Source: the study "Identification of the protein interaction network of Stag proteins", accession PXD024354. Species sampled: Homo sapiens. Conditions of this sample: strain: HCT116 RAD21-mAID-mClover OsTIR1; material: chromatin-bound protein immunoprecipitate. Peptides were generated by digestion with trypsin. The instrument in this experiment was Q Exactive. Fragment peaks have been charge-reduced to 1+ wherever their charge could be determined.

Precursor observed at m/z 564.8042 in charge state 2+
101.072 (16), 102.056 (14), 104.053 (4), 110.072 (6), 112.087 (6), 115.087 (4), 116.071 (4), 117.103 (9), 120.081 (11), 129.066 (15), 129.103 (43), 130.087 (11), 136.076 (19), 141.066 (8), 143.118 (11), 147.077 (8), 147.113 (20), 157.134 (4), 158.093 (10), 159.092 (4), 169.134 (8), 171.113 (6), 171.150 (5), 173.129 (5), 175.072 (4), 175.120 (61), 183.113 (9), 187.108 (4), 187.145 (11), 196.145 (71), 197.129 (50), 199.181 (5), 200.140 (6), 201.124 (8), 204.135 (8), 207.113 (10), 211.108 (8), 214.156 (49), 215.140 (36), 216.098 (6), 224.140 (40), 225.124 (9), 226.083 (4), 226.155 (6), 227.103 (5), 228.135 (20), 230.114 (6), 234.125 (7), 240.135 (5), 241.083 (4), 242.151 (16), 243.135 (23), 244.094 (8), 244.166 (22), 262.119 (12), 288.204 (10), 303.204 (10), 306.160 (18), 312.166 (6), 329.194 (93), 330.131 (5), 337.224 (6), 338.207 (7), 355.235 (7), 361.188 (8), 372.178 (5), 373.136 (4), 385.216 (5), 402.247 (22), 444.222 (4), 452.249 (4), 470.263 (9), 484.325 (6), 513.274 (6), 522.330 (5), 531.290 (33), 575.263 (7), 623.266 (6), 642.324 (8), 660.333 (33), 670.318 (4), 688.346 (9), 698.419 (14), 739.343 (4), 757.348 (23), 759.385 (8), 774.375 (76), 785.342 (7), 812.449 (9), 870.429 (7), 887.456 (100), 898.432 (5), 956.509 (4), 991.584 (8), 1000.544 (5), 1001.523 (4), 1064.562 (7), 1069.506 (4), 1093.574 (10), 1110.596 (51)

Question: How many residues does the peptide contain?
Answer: 9 amino acid residues.

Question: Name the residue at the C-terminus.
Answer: R = arginine.

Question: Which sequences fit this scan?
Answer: QLLNEENLR, secure, 99%

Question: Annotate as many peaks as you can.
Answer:
a1: 101.072
immonium E: 102.056
immonium R-17: 112.087
y1-17: 158.093
y1: 175.120
a2: 214.156
b2-18: 224.140
b2-17: 225.124
b2: 242.151
y2: 288.204
b3-18: 337.224
b3-17: 338.207
b3: 355.235
int(NEE): 373.136
y3-17: 385.216
y3: 402.247
b4-17: 452.249
int(LLNE): 470.263
y4-18: 513.274
y4: 531.290
y5-18: 642.324
y5: 660.333
y6-17: 757.348
y6: 774.375
y7-17: 870.429
y7: 887.456
y8: 1000.544

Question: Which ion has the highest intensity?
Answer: The signal at m/z 887.456 is annotated y7: the last 7 residues (LNEENLR), charge 1+.

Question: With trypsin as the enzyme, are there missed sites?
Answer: The peptide contains none.